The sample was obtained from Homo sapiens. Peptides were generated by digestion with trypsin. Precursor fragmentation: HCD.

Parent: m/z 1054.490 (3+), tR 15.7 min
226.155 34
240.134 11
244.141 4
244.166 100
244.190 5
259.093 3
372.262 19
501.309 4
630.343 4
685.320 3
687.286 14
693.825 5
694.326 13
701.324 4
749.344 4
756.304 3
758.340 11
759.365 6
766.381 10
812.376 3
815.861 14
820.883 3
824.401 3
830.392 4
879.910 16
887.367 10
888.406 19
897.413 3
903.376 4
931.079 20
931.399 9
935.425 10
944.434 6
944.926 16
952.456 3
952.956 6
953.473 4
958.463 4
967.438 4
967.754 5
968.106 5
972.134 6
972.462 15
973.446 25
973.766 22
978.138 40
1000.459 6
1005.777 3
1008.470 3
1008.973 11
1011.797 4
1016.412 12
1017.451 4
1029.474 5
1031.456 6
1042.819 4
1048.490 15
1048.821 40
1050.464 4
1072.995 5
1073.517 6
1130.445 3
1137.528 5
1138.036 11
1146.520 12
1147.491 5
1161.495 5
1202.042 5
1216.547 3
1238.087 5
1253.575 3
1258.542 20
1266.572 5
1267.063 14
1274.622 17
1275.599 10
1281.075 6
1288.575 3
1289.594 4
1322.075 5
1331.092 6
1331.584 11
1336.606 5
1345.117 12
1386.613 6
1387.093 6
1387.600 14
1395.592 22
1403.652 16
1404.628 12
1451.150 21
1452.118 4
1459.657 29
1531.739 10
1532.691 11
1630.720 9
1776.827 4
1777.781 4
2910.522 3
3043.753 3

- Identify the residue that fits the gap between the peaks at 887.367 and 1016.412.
  Delta = 129.045; match: glutamate (E) (residue mass 129.043).

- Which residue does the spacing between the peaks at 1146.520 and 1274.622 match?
  Observed difference: 128.102. Matching residue: lysine (K). Residue mass: 128.095.

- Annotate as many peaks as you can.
  - y2 +PK, 244.166
- y3 +K, 372.262
- y4 +E, 501.309
- y5 +E, 630.343
- y9, 1146.520
- y10 +K, 1274.622
- y11 +E, 1403.652
- y12 +K, 1531.739
- y12 2+, 766.381
- y14 2+ +ED, 888.406
- y15 2+ +K, 952.456
- y17 2+ +NK, 1073.517
- y18 2+ +E, 1138.036
- y20 2+ +AE, 1238.087
- y23 3+ +WRD, 978.138
- b5, 687.286
- b7 +AE, 887.367
- b8 +E, 1016.412
- b9 +N, 1130.445
- b10 +K, 1258.542
- b11 +K, 1386.613
- b11 2+, 693.825
- b12 2+ +E, 758.340
- b13 +D, 1630.720
- b13 2+, 815.861
- b14 2+ +K, 879.910
- b15 2+ +E, 944.434
- b16 2+ +K, 1008.470
- b17 2+ +E, 1072.995
- b18 2+ +E, 1137.528
- b19 2+ +E, 1202.042
- b20 2+ +E, 1266.572
- b21 2+ +E, 1331.092
- b22 2+ +E, 1395.592
- b23 2+ +K, 1459.657
- y2-H2O, 226.155
- y8-NH3, 1000.459
- b11-NH3 2+, 685.320
- b12-H2O 2+, 749.344
- b15-H2O 2+, 935.425
- b21-H2O 2+, 1322.075
- b22-NH3 2+, 1387.093
- b23-NH3 2+, 1451.150
- prec-H2O 3+, 1048.490
- prec-NH3 3+, 1048.821
- int. EE, 259.093
- y15 2+ iso1, 952.956
- b20 2+ iso1, 1267.063
- b21 2+ iso1, 1331.584
- b22-NH3 2+ iso1, 1387.600

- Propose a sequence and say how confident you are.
  NDWRDAEENKKEDKEKEEEEEEKPK, probability 0.99